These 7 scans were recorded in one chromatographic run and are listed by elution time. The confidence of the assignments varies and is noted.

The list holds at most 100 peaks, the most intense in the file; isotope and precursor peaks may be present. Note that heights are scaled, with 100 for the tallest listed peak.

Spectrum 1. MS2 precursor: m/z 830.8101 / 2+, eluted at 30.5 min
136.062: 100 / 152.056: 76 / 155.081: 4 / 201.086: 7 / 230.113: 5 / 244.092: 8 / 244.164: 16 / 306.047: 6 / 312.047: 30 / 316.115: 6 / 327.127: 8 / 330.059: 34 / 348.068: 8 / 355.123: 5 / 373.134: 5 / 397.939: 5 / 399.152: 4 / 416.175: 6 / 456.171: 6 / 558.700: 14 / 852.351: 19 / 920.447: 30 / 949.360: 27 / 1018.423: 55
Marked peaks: y2 244.164 | y7 852.351 | y9(2+) 558.700 | b2 201.086 | b3 316.115 | b4 373.134 | y9-H3PO4 1018.423 | b4-H2O 355.123 | GAT internal 230.113 | DGA internal 244.092
Candidates:
#1 AEDGATPS(ph)PSNET(ph)PK (0.75)
#2 AEDGATPS(ph)PS(ph)NETPK (0.10)

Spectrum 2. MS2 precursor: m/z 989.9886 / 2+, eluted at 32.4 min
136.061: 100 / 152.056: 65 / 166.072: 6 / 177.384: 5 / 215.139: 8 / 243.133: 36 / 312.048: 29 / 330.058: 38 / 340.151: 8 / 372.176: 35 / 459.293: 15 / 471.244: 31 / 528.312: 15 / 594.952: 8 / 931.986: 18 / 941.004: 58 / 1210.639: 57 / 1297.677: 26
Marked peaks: y4 459.293 | b2 243.133 | b3 372.176 | b4 471.244 | y5-H3PO4 528.312 | y12-H3PO4 1210.639 | y13-H3PO4 1297.677 | a2 215.139 | prec-H3PO4(2+) 941.004
Candidates:
#1 IEEVLSPEGSPSKS(ph)PSKK (0.80)
#2 IEEVLSPEGSPS(ph)KSPSKK (0.05)
#3 something else (0.15)

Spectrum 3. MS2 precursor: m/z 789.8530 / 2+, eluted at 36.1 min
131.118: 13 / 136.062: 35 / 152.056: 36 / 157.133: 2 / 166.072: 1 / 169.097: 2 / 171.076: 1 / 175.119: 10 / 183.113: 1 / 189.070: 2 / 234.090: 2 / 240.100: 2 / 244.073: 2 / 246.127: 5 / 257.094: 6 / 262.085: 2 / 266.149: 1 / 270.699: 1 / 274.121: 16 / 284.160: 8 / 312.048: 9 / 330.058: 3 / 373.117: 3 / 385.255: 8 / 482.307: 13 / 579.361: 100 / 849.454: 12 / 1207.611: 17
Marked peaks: y1 175.119 | y3 385.255 | y4 482.307 | y5 579.361 | b2 274.121 | y8-H3PO4 849.454 | y11-H3PO4 1207.611 | a2 246.127 | C(cam)T-CO internal 234.090 | C(cam)T-H2O internal 244.073 | C(cam)T internal 262.085
Candidates:
#1 IC(cam)TEQSNS(ph)PPPIR (0.70)
#2 IC(cam)TEQS(ph)NSPPPIR (0.30)

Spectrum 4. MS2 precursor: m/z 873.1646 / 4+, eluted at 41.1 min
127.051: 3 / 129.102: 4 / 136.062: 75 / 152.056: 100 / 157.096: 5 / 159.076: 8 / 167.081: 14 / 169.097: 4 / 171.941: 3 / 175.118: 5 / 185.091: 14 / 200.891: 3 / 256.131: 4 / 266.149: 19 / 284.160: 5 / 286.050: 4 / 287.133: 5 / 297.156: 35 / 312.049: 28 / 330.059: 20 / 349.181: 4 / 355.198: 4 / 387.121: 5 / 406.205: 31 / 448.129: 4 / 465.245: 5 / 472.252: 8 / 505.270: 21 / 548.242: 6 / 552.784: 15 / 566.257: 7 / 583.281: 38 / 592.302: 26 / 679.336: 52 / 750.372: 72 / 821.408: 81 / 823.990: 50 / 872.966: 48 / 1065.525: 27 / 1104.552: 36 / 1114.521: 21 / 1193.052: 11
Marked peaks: y1 175.118 | y3 349.181 | y4 406.205 | y5 505.270 | y6 592.302 | y7 679.336 | y8 750.372 | y9 821.408 | y12 1104.552 | y12(2+) 552.784 | y22(2+) 1114.521 | b2 159.076 | b3 287.133 | b6 583.281 | y22-H3PO4(2+) 1065.525 | b6-NH3 566.257 | VG-CO internal 129.102 | VG internal 157.096 | PS-H2O internal 167.081 | PA internal 169.097 | PS internal 185.091 | PAP internal 266.149 | PSV internal 284.160 | QPA internal 297.156 | PSVA internal 355.198 | PAQPA internal 465.245
Candidates:
#1 TGQPAQPAPSAQQPPRPPAS(ph)PDEPSVAASSVGSSR (0.90)

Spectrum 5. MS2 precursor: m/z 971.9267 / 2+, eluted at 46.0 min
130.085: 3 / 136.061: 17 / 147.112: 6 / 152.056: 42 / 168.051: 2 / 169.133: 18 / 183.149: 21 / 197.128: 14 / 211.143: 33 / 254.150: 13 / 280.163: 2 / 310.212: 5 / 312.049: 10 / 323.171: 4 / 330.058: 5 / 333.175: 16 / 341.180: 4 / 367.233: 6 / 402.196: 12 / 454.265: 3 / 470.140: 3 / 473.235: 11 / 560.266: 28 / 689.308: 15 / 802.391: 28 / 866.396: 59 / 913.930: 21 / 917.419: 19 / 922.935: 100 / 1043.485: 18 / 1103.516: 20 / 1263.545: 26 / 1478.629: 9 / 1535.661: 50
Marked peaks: y1 147.112 | y3 333.175 | b2 211.143 | b3 310.212 | b4 367.233 | b5 454.265 | b10 1043.485 | y1-NH3 130.085 | y4-H3PO4 402.196 | y5-H3PO4 473.235 | y6-H3PO4 560.266 | y7-H3PO4 689.308 | y8-H3PO4 802.391 | y9-H3PO4 917.419 | y11-H3PO4 1103.516 | y12-H3PO4 1263.545 | y14-H3PO4 1478.629 | y15-H3PO4 1535.661 | y17-H3PO4(2+) 866.396 | a2 183.149 | prec-H3PO4(2+) 922.935 | PV-CO internal 169.133 | PV internal 197.128 | PVG internal 254.150 | PVGS internal 341.180
Candidates:
#1 LPVGSQC(cam)SVDLESAS(ph)GEK (0.95)

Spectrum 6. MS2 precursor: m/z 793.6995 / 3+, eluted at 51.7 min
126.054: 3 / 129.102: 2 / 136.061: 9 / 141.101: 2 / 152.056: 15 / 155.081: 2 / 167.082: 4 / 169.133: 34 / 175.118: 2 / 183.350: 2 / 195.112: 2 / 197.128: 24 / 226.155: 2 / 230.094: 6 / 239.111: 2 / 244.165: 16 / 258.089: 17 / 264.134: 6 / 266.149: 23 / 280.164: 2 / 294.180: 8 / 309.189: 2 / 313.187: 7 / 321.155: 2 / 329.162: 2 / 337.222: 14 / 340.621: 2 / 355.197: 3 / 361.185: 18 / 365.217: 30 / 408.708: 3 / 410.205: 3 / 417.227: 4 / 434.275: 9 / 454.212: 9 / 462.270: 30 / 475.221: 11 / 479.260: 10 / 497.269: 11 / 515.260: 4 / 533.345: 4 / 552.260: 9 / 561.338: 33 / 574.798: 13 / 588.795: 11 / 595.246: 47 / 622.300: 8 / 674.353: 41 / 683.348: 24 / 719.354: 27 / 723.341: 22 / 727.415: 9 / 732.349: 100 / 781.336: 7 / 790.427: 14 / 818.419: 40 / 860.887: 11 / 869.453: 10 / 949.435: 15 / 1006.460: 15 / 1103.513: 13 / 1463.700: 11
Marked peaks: y2 244.165 | y5 595.246 | y9 949.435 | y9(2+) 475.221 | y10 1006.460 | y11 1103.513 | y11(2+) 552.260 | y15(2+) 781.336 | b2 197.128 | b3 294.180 | b4 365.217 | b5 462.270 | b6 561.338 | b8 818.419 | y1-H2O 129.102 | y2-H2O 226.155 | y3-H3PO4 313.187 | y5-H3PO4 497.269 | y15-H3PO4 1463.700 | y15-H3PO4(2+) 732.349 | y17-H3PO4(2+) 860.887 | a2 169.133 | a4 337.222 | a5 434.275 | a6 533.345 | a8 790.427 | PG internal 155.081 | PP internal 195.112 | PC(cam)-CO internal 230.094 | PC(cam) internal 258.089 | PPA internal 266.149 | PSAV internal 355.197 | PGPSA internal 410.205 | PVPC(cam) internal 454.212 | PAPVPC(cam) internal 622.300
Candidates:
#1 VPPAPVPC(cam)PPPS(ph)PGPSAVPSS(ph)PK (0.95)

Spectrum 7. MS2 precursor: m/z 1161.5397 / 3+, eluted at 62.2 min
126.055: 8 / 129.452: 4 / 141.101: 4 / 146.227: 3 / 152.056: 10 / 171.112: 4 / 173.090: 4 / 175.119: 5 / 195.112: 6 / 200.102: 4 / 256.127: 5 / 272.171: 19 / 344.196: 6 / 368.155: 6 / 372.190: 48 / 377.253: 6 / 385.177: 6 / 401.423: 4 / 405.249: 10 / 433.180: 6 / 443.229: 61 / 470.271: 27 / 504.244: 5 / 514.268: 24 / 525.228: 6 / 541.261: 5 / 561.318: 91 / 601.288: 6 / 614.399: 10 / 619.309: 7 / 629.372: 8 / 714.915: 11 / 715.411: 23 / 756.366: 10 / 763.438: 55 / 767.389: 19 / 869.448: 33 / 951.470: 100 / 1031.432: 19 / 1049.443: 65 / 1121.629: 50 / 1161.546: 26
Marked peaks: y1 175.119 | y2 272.171 | y4 470.271 | y7(2+) 433.180 | y9 1049.443 | y9(2+) 525.228 | b3 372.190 | b4 443.229 | b5 514.268 | b7 756.366 | b8 869.448 | y9-H3PO4 951.470 | y9-H2O 1031.432 | a3 344.196 | LG internal 171.112 | AQ internal 200.102 | PAS internal 256.127
Candidates:
#1 (pyro)-QFIAAQNLGPASGHGTPASSPSSSSLPSPMS(ph)PTPR (0.90)

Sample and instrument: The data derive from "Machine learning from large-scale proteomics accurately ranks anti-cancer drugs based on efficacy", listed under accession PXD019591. This one is from Homo sapiens. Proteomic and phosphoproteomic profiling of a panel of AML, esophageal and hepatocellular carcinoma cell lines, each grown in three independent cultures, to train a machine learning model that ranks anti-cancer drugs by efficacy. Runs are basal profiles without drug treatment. Proteins were digested with trypsin. Acquisition instrument: Q Exactive Plus.